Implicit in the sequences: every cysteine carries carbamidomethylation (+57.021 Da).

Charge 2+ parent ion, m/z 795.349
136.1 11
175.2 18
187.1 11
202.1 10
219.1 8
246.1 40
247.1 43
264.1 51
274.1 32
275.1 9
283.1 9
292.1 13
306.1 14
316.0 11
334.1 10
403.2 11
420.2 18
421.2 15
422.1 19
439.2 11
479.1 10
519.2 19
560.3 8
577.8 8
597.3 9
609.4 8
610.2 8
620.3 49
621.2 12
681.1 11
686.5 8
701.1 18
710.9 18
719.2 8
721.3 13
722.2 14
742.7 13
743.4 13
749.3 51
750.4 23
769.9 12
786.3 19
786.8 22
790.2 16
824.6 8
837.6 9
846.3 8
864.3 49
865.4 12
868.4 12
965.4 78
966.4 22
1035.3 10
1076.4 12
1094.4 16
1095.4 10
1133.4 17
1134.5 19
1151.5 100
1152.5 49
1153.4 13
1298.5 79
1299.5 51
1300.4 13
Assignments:
175.2 → y1+ +R
306.1 → y2+ +M
420.2 → y3+ +N
519.2 → y4+ +V
620.3 → y5+ +T
749.3 → y6+ +E
864.3 → y7+ +D
965.4 → y8+ +T
1094.4 → y9+ +E
1151.5 → y10+ +G
1298.5 → y11+ +F
292.1 → b2+ +QY
439.2 → b3+ +F
403.2 → y3-NH3+
1076.4 → y9-H2O+
1133.4 → y10-H2O+
1134.5 → y10-NH3+
274.1 → b2-H2O+
422.1 → b3-NH3+
479.1 → b4-NH3+
264.1 → a2+
597.3 → a5+
786.3 → p-H2O++
136.1 → imm. Y
621.2 → y5+ iso1
750.4 → y6+ iso1
865.4 → y7+ iso1
966.4 → y8+ iso1
1095.4 → y9+ iso1
1152.5 → y10+ iso1
1299.5 → y11+ iso1
Proposed peptide: QYFGETDETVNMR
P(correct): 0.99
Other contenders: none in contention
Modified residues: none
Matched intensity: 68%
Bonds covered: 11 of 12
Measured neutral mass: 1588.683 Da

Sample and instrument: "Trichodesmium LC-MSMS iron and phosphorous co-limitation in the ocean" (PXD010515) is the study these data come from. Organism of origin: Trichodesmium erythraeum IMS101. The sample: strain: IMS101. Proteolysis was carried out with trypsin. The mass spectrometer was Orbitrap Fusion. MS2 resolution: low (0.5 m/z tolerance).